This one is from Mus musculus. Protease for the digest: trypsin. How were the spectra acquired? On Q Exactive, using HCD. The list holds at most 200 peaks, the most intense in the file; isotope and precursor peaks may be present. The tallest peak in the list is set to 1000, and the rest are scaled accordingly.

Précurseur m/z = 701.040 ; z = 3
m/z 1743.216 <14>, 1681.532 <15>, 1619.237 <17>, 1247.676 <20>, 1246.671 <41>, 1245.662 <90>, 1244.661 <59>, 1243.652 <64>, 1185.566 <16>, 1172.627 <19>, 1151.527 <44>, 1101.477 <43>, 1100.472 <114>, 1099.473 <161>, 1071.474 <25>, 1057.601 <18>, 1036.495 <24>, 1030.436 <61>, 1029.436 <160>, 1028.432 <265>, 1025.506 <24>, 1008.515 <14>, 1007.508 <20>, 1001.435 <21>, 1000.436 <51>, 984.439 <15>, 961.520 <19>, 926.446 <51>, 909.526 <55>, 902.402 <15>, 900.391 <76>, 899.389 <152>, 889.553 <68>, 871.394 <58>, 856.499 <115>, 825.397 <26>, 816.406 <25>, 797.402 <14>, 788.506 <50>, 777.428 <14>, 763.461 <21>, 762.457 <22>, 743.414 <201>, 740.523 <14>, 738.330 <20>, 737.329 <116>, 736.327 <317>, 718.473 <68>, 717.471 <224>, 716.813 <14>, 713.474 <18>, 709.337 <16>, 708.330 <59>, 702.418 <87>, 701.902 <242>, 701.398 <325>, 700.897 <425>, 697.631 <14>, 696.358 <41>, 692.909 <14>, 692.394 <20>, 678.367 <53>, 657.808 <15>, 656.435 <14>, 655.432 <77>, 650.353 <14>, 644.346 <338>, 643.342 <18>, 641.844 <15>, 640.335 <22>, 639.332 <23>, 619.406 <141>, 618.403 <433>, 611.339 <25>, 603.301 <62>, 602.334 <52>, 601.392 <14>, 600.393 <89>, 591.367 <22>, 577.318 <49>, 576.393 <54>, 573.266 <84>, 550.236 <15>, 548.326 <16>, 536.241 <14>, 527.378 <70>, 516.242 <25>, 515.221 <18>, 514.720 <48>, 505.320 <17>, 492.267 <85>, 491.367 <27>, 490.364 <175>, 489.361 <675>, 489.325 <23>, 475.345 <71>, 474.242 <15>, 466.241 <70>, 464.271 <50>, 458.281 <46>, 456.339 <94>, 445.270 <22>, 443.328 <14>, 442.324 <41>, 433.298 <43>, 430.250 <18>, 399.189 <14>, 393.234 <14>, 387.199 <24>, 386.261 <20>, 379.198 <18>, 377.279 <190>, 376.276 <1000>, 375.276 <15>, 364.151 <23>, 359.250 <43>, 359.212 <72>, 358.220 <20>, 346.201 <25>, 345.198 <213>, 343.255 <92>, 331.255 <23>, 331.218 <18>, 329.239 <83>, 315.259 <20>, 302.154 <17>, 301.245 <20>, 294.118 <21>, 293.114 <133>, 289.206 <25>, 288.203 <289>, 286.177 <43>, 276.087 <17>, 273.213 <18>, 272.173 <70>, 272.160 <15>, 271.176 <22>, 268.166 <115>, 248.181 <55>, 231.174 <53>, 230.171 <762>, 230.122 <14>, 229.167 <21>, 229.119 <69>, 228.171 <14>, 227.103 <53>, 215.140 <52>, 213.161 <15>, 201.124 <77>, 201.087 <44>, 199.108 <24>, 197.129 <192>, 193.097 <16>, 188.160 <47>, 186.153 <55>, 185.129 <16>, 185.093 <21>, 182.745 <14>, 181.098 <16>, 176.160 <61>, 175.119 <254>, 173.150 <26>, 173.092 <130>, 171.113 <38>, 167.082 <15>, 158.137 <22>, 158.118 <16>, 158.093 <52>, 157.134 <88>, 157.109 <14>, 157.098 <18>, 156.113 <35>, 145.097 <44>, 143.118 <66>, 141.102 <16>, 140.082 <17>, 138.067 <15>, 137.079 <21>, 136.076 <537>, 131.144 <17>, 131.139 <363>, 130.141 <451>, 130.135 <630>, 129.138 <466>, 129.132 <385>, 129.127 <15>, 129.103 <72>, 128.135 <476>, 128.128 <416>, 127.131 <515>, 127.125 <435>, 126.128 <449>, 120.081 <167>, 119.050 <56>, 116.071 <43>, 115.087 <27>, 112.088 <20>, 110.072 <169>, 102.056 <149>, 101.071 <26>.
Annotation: 102.06 Imm-E | 112.09 Imm-R-NH3 | 126.13 reporter | 127.13 reporter | 127.13 reporter | 128.13 reporter | 128.14 reporter | 129.13 reporter | 129.13 reporter | 129.14 reporter | 130.14 reporter | 130.14 reporter | 131.14 reporter | 131.14 reporter | 136.08 Imm-Y | 137.08 Imm-Y 13C | 230.17 tag ion | 231.17 tag ion 13C | 268.17 int(AIT-H2O) | 272.16 int(TAV) | 286.18 int(AIT) | 359.25 y(1)-NH3+ | 364.15 int(YEA) | 376.28 y(1)+ | 377.28 y(1)+ 13C | 387.20 b(3)+ | 489.36 y(2)+ | 490.36 y(2)+ 13C | 491.37 y(2)+ 13C2 | 514.72 b(8)++ | 515.22 b(8)++ 13C | 516.24 b(4)+ | 550.24 b(9)++ | 573.27 b(5)+ | 600.39 y(3)-H2O+ | 601.39 y(3)-H2O+ 13C | 618.40 y(3)+ | 619.41 y(3)+ 13C | 708.33 a(6)+ | 709.34 a(6)+ 13C | 717.47 y(4)+ | 718.47 y(4)+ 13C | 736.33 b(6)+ | 737.33 b(6)+ 13C | 738.33 b(6)+ 13C2 | 788.51 y(5)+ | 871.39 a(7)+ | 889.55 y(6)+ | 899.39 b(7)+ | 900.39 b(7)+ 13C | 1000.44 a(8)+ | 1001.44 a(8)+ 13C | 1028.43 b(8)+ | 1029.44 b(8)+ 13C | 1030.44 b(8)+ 13C2 | 1071.47 a(9)+ | 1099.47 b(9)+ | 1100.47 b(9)+ 13C | 1101.48 b(9)+ 13C2
Assignment: RTEEGYYEAITAVELK(tmt) (99%)
PTMs: a TMT 6/10/11-plex tag on K16
Formula: C91[13C]4H150N21[15N]O31
Calculated mass: 2100.0942 Da
Bond coverage: 13 of 15
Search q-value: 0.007
Taxon: Mus musculus
Residues whose order the peaks leave open: R1-E3